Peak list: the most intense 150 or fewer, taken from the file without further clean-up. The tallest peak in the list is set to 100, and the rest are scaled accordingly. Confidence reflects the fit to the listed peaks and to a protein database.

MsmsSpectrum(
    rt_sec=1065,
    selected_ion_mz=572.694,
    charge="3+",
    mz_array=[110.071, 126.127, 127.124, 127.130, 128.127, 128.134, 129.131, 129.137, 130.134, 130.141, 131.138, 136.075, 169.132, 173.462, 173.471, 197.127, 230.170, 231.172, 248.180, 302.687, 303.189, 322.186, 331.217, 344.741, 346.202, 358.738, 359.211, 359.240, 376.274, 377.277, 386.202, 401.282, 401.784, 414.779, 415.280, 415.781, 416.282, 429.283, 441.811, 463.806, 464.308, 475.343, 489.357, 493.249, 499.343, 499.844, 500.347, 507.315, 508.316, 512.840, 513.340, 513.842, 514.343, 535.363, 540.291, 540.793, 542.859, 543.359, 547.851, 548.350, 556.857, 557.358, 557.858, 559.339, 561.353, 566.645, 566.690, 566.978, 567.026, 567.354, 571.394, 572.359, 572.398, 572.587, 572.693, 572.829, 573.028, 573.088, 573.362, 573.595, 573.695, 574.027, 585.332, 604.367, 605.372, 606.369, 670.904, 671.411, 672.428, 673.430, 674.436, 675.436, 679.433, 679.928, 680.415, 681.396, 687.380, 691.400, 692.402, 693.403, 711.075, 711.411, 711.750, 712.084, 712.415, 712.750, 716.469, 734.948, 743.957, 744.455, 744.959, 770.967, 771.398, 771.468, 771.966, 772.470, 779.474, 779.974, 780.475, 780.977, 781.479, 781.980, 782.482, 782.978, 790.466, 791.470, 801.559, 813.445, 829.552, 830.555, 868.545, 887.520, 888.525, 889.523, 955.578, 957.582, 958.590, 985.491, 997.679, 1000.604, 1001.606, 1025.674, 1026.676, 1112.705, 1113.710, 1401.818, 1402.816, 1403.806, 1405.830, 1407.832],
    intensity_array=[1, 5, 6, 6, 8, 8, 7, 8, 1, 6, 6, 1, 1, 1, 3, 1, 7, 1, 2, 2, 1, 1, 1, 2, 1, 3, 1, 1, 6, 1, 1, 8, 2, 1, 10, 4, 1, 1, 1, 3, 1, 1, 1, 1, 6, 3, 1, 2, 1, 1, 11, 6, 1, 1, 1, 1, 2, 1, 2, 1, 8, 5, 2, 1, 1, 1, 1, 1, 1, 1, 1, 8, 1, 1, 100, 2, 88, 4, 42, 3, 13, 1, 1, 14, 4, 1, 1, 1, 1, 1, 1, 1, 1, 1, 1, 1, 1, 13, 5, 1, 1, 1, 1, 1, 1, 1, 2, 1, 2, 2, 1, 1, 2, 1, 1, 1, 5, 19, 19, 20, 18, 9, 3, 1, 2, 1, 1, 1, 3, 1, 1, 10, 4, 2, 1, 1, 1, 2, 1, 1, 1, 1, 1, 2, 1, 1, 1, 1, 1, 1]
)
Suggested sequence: [+229.1629]-EK[+229.1629]LPVSPMK[+229.1629], confident, 99%
Modified residues: a TMT 6/10/11-plex tag on the N-terminus, a TMT 6/10/11-plex tag on K2 and a TMT 6/10/11-plex tag on K9
Molecular formula: C70[13C]12H141N14[15N]3O19S
Theoretical neutral mass: 1715.0624 Da
Matched intensity: 70%
Protein's organism: Chaetomium thermophilum
Measured neutral mass: 1715.060 Da
Peak annotations:
mz,ion
126.127,reporter
127.124,reporter
127.130,reporter
128.127,reporter
128.134,reporter
129.131,reporter
129.137,reporter
130.134,reporter
130.141,reporter
131.138,reporter
169.132,internal-PV-CO
197.127,internal-PV
230.170,whole tag
231.172,whole tag 13C
302.687,y3²⁺
303.189,y3²⁺ 13C
331.217,a1
346.202,y4²⁺
358.738,b2²⁺
359.211,b1
359.240,b2²⁺ 13C
376.274,y1
377.277,y1 13C
415.280,b3²⁺
415.781,b3²⁺ 13C
416.282,b3²⁺ 13C2
463.806,b4²⁺
464.308,b4²⁺ 13C
507.315,y2
508.316,y2 13C
513.340,b5²⁺
513.842,b5²⁺ 13C
514.343,b5²⁺ 13C2
547.851,b6-H2O²⁺
548.350,b6-H2O²⁺ 13C
556.857,b6²⁺
557.358,b6²⁺ 13C
557.858,b6²⁺ 13C2
566.690,precursor-H2O³⁺
567.026,precursor-H2O³⁺ 13C
572.693,precursor³⁺
573.028,precursor³⁺ 13C
573.362,precursor³⁺ 13C2
573.695,precursor³⁺ 13C3
604.367,y3
605.372,y3 13C
670.904,b8²⁺
671.411,b8²⁺ 13C
679.433,y8²⁺
679.928,y8²⁺ 13C
691.400,y4
692.402,y4 13C
693.403,y4 13C2
716.469,b2
790.466,y5
791.470,y5 13C
801.559,a3
829.552,b3
830.555,b3 13C
887.520,y6
888.525,y6 13C
889.523,y6 13C2
997.679,a5
1000.604,y7
1001.606,y7 13C
1025.674,b5
1026.676,b5 13C
1112.705,b6
1113.710,b6 13C

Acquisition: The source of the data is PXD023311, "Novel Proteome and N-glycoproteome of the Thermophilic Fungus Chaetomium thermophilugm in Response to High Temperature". Sample species: Thermochaetoides thermophila. The sample: strain: CGMCC 3.17990; material: mycelium; medium: CCM medium; time: 3 days growth; temperature: 30, 50 and 55 °C mixed in one TMT set; fraction: 17. Digestion: trypsin. Fragment spectra were generated by HCD and measured on Q Exactive Plus.